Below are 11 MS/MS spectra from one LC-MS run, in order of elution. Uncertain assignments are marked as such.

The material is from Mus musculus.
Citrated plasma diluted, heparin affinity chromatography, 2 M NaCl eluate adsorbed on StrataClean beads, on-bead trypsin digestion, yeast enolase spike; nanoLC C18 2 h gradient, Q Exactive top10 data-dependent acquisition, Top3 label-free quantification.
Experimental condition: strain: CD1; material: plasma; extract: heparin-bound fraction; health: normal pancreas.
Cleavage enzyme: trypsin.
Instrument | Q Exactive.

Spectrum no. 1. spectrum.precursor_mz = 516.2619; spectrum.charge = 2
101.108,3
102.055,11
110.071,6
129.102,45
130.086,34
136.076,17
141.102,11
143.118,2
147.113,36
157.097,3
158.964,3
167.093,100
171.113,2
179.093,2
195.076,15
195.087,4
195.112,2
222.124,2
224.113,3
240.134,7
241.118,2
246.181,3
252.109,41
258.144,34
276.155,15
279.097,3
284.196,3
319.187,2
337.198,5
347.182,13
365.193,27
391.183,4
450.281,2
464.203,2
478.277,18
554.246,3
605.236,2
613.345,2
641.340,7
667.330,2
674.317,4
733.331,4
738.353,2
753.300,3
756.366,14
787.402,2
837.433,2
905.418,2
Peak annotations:
y1 +K	147.113
y2 +E	276.155
y3 +D	391.183
y4 +Y	554.246
y5 +L	667.330
y7 +GI	837.433
b1 +[Carbamidomethyl]-H	195.087
b2 +G	252.109
b3 +I	365.193
b4 +L	478.277
b5 +Y	641.340
b6 +D	756.366
y1-H2O	129.102
y1-NH3	130.086
y2-H2O	258.144
b3-H2O	347.182
b6-H2O	738.353
a1	167.093
a2	224.113
a3	337.198
a4	450.281
a5	613.345
int(GI-CO)	143.118
int(GI)	171.113
int(YD)	279.097
int(GIL)	284.196
imm. K	101.108
imm. E	102.055
imm. H	110.071
imm. Y	136.076
Shortlist: {"[Carbamidomethyl]-HGILYDEK": "tentative, 55%", "H[Carbamidomethyl]GILYDEK": "speculative, 35%"}
Too few site-determining ions to place the modification firmly.
Protein match: Complement factor H-related 1 (Cfhr1, Q61406) | Position in protein: 35-42

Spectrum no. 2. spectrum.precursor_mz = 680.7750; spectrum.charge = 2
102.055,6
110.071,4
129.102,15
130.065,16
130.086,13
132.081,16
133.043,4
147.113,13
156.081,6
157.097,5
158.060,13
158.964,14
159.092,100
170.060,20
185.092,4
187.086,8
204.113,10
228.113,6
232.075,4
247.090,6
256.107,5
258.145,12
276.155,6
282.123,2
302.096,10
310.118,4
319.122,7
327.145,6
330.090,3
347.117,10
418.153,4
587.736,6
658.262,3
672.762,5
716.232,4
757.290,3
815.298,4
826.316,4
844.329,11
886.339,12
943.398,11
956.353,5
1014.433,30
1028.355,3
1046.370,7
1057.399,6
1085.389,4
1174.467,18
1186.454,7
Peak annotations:
y1 +K	147.113
y2 +E	276.155
y6	757.290
y7 +S	844.329
y8 +V	943.398
y9 +A	1014.433
y10 +C[Carbamidomethyl]	1174.467
y10^2	587.736
b2 +WC[Carbamidomethyl]	347.117
b3 +A	418.153
b8	956.353
b9 +E	1085.389
y1-H2O	129.102
y1-NH3	130.086
y2-H2O	258.145
y7-H2O	826.316
a2	319.122
a9	1057.399
int(C[Carbamidomethyl]A)	232.075
imm. E	102.055
imm. C(cam)	133.043
imm. W	159.092
Shortlist: {"WC[Carbamidomethyl]AVSNSEEEK with a sodium ion in place of a proton (+21.982 Da) (unlocalised)": "good, 90%"}
Protein match: Lactotransferrin (Ltf, P08071) | Position in protein: 26-36

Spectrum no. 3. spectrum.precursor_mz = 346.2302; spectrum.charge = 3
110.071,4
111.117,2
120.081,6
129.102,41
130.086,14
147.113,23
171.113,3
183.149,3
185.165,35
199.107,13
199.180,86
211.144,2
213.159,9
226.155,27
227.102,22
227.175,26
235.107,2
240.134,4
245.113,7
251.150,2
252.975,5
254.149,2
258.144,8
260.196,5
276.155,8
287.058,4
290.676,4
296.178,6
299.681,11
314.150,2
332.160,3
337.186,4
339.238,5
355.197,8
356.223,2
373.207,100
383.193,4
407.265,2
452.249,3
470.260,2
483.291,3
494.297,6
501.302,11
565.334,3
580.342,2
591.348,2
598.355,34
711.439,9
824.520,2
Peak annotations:
y1 +K	147.113
y2 +E	276.155
y3 +P	373.207
y4 +K	501.302
y5 +P	598.355
y5^2	299.681
y6 +L	711.439
y6^2	356.223
y7 +I	824.520
b2 +VL	213.159
y1-H2O	129.102
y1-NH3	130.086
y2-H2O	258.144
y3-H2O	355.197
y4-H2O	483.291
y5-H2O	580.342
y5-H2O^2	290.676
a2	185.165
int(LP-CO)	183.149
int(PE-CO)	199.107
int(LI-CO)	199.180
int(LP)	211.144
int(PK)	226.155
int(PE)	227.102
int(LI)	227.175
int(LPK)	339.238
int(PKPE)	452.249
Shortlist: {"VLILPKPEK": "firm, 99%"}
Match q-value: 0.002 | Protein match: Antithrombin-III (Serpinc1, P32261) | Position in protein: 315-323 | Cleavage: one end was not made by the enzyme

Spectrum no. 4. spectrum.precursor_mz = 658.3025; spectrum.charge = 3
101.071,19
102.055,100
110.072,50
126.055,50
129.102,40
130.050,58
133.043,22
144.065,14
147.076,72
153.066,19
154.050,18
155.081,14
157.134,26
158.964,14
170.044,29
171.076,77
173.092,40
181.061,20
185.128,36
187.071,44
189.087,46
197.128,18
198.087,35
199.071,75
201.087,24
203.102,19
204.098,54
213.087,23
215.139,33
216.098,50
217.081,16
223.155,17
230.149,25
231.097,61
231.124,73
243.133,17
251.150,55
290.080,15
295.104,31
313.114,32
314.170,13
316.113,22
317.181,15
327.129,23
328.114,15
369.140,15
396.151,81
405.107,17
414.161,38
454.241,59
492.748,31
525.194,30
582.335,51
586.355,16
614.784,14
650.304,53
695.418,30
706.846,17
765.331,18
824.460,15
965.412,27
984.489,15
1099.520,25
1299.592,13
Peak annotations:
y1 +Q	147.076
y2 +G	204.098
y3 +L	317.181
y4 +H	454.241
y5 +K	582.335
y6 +I	695.418
y7 +E	824.460
y8 +C[Carbamidomethyl]	984.489
y8^2	492.748
y9 +D	1099.520
y10^2 +E	614.784
y11 +A	1299.592
y11^2	650.304
y12^2 +L	706.846
b2 +ES	217.081
y1-NH3	130.050
y2-NH3	187.071
b2-H2O	199.071
b3-H2O	313.114
b4-H2O	414.161
a1	102.055
a2	189.087
int(LA-CO)	157.134
int(AE-CO)	173.092
int(LA)	185.128
int(NT-H2O)	198.087
int(AE)	201.087
int(TE-CO)	203.102
int(TE-H2O)	213.087
int(EL-CO)	215.139
int(NT)	216.098
int(HL-CO)	223.155
int(TE)	231.097
int(EL)	243.133
int(HL)	251.150
int(C[Carbamidomethyl]E)	290.080
int(ELA)	314.170
int(AED)	316.113
int(EDC[Carbamidomethyl])	405.107
imm. Q	101.071
imm. H	110.072
imm. C(cam)	133.043
Shortlist: {"ESNTELAEDC[Carbamidomethyl]EIKHLGQ": "firm, 99%"}
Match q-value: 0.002 | Protein match: Kininogen-1 (Kng1, O08677) | Position in protein: 330-346 | Cleavage: one end was not made by the enzyme

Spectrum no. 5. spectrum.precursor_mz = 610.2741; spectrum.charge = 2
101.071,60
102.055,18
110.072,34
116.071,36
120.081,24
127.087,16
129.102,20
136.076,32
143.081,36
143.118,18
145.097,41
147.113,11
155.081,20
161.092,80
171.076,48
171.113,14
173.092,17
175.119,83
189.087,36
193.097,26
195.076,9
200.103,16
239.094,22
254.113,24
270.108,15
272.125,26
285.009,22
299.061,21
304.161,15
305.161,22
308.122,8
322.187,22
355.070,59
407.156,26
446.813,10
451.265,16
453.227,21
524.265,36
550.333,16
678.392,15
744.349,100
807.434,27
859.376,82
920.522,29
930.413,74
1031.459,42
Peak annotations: none
Shortlist: none found

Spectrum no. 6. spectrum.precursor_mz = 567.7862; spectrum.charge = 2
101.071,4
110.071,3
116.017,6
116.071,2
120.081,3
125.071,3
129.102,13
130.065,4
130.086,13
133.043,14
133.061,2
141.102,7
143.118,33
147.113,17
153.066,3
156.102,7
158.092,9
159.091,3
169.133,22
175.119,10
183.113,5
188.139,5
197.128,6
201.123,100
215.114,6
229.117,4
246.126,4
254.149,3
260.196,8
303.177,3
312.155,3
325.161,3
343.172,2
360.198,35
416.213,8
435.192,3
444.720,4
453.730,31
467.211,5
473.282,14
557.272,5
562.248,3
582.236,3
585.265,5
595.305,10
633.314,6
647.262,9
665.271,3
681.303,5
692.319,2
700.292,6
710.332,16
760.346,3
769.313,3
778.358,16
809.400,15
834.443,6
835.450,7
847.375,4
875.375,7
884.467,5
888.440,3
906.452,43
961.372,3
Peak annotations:
y1 +K	147.113
y2 +L	260.196
y5 +SPE[Cation:Na]	595.305
y6 +D	710.332
y7 +V	809.400
y8 +P	906.452
y8^2	453.730
b2 +DI	229.117
b8	875.375
y1-H2O	129.102
y1-NH3	130.086
y6-H2O	692.319
y8-H2O	888.440
y8-H2O^2	444.720
a2	201.123
a8	847.375
int(PV-CO)	169.133
int(PV)	197.128
int(PVD)	312.155
int(PVDSPE[Cation:Na])	647.262
Shortlist: {"DIPVDSPELK + a sodium ion in place of a proton (+21.982 Da) (site open)": "good, 90%"}

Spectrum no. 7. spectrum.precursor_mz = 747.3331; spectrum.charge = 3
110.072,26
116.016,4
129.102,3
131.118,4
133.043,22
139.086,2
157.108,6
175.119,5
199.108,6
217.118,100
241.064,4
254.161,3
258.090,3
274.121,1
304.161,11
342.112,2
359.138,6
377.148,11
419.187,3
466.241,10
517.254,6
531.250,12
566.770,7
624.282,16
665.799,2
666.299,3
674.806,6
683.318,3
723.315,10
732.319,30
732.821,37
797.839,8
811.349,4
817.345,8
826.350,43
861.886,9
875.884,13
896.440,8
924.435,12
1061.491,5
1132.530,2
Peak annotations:
y2 +PT	217.118
y3 +C[Carbamidomethyl]	377.148
b2 +RP	254.161
b4 +PD	466.241
b8	811.349
b9 +L	924.435
b10 +H	1061.491
b10^2	531.250
b11 +A	1132.530
b11^2	566.770
b12^2 +D	624.282
b13^2 +T	674.806
b14^2 +D	732.319
b15^2 +M	797.839
b16^2 +G	826.350
b17^2 +V	875.884
y2-H2O	199.108
y3-H2O	359.138
b13-H2O^2	665.799
b13-NH3^2	666.299
b14-H2O^2	723.315
b16-H2O^2	817.345
a9	896.440
int(C[Carbamidomethyl]P)	258.090
int(C[Carbamidomethyl]L)	274.121
imm. H	110.072
imm. C(cam)	133.043
b14^2 M+1	732.821
Shortlist: {"RPPDAGGC[Carbamidomethyl]LHADTDMGVLC[Carbamidomethyl]PT": "firm, 99%"}
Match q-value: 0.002 | Protein match: Fibrinogen beta chain (Fgb, Q8K0E8) | Position in protein: 78-98 | Cleavage: one end was not made by the enzyme

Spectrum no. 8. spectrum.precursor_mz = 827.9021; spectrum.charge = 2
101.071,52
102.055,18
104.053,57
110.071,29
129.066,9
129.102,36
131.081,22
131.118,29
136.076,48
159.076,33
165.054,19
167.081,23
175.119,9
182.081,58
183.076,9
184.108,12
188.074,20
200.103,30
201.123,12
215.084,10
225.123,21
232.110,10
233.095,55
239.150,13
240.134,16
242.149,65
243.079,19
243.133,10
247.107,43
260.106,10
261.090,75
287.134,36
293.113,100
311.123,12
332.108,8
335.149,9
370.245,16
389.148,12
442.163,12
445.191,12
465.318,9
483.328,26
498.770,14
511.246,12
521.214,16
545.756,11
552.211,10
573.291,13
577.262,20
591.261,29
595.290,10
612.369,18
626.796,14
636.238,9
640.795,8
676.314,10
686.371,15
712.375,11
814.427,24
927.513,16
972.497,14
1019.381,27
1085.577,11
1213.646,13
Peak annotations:
y1 +Y	182.081
y2 +E	311.123
y3 +M	442.163
b2 +IQ	242.149
b3 +K	370.245
b4 +L	483.328
b5 +E	612.369
b7 +SD	814.427
b8 +I	927.513
b10 +SA	1085.577
b11 +Q	1213.646
y2-H2O	293.113
y4-H2O	552.211
b2-NH3	225.123
b4-H2O	465.318
b9-H2O^2	498.770
int(SAQ)	287.134
int(ESD)	332.108
int(QME)	389.148
int(LESD)	445.191
imm. Q	101.071
imm. E	102.055
imm. M	104.053
imm. Y	136.076
Shortlist: {"IQKLESDISAQMEY": "firm, 99%"}
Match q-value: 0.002 | Protein match: Fibrinogen beta chain (Fgb, Q8K0E8) | Position in protein: 199-212 | Cleavage: one end was not made by the enzyme

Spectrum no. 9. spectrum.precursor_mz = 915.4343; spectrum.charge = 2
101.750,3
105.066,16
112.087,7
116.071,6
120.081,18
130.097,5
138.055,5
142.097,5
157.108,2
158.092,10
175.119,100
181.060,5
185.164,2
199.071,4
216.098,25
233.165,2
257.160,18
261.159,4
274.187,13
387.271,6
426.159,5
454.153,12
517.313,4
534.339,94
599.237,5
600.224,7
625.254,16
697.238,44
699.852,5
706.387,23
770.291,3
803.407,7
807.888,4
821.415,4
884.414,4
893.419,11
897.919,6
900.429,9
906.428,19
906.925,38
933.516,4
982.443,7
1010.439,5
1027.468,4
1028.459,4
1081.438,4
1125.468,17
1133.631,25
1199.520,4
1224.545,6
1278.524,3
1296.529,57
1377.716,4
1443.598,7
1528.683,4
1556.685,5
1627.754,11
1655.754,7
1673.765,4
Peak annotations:
y1 +R	175.119
y2 +V	274.187
y3 +I	387.271
y4 +F	534.339
y6 +GD	706.387
y8 +LN	933.516
y10 +TV	1133.631
y14^2	807.888
b2 +SQ	216.098
b4 +SE[Cation:Na]	454.153
b6 +QD	697.238
b9 +TVL	1010.439
b12 +NGD	1296.529
b13 +F	1443.598
b14 +I	1556.685
b15 +V	1655.754
y1-H2O	157.108
y1-NH3	158.092
y2-NH3	257.160
y4-NH3	517.313
y7-NH3	803.407
b2-NH3	199.071
b12-H2O	1278.524
a4	426.159
a9	982.443
a14	1528.683
a15	1627.754
prec-H2O^2	906.428
prec-NH3^2	906.925
int(FI-CO)	233.165
int(FI)	261.159
imm. R-NH3	112.087
imm. F	120.081
Shortlist: {"SQSEQDTVLNGDFIVR + a sodium ion in place of a proton (+21.982 Da) (site open)": "good, 90%"}
Protein match: Inter alpha-trypsin inhibitor, heavy chain 4 (Itih4, A6X935) | Position in protein: 225-240

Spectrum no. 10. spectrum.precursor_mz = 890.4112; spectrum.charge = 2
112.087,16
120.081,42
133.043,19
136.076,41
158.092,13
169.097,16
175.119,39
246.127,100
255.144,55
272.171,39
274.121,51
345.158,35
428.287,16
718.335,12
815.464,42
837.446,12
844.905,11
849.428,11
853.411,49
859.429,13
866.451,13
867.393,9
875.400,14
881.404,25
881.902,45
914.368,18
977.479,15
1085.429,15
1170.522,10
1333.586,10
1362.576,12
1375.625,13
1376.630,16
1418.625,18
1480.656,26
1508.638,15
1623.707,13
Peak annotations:
y1 +R	175.119
y2 +P	272.171
y7	866.451
y12^2	718.335
b2 +C[Carbamidomethyl]L	274.121
b3 +A	345.158
b8	914.368
b10 +NG	1085.429
b13 +IYF	1508.638
y1-NH3	158.092
y2-NH3	255.144
y7-NH3	849.428
y12-NH3	1418.625
a1	133.043
a2	246.127
a13	1480.656
prec-H2O^2	881.404
prec-NH3^2	881.902
int(AP)	169.097
imm. R-NH3	112.087
imm. F	120.081
imm. Y	136.076
Shortlist: {"C[Carbamidomethyl]LAPSSFENGIYFPR with a sodium ion in place of a proton (+21.982 Da); the site is not settled": "tentative, 40%", "anything else": "tentative, 60%"}

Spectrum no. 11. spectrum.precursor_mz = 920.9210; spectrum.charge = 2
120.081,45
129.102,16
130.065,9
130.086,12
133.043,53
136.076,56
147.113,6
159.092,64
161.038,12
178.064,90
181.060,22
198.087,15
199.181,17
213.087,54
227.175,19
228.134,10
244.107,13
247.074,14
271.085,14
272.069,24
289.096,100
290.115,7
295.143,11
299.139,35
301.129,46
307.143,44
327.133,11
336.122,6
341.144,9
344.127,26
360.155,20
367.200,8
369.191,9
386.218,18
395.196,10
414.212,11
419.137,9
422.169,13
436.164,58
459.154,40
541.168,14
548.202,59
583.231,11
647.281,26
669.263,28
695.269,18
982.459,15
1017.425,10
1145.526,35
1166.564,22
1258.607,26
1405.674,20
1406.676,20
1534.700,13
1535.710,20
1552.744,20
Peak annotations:
y1 +K	147.113
y2 +C[Carbamidomethyl]	307.143
y5 +PQD[Cation:Na]	669.263
y8 +SLL	982.459
y9 +Y	1145.526
y10 +I	1258.607
y11 +F	1405.674
y12 +F	1552.744
b2 +C[Carbamidomethyl]Q	289.096
b3 +F	436.164
b4 +F	583.231
b12	1534.700
y1-H2O	129.102
y1-NH3	130.086
y2-NH3	290.115
y12-NH3	1535.710
b2-H2O	271.085
b2-NH3	272.069
b3-NH3	419.137
a1	133.043
int(LL-CO)	199.181
int(LL)	227.175
int(FF)	295.143
imm. F	120.081
imm. Y	136.076
y11 M+1	1406.676
Shortlist: {"C[Carbamidomethyl]QFFIYSLLPQDC[Carbamidomethyl]K with a sodium ion in place of a proton (+21.982 Da); the site is not settled": "good, 90%"}
Protein match: Plasma kallikrein (Klkb1, P26262) | Position in protein: 328-341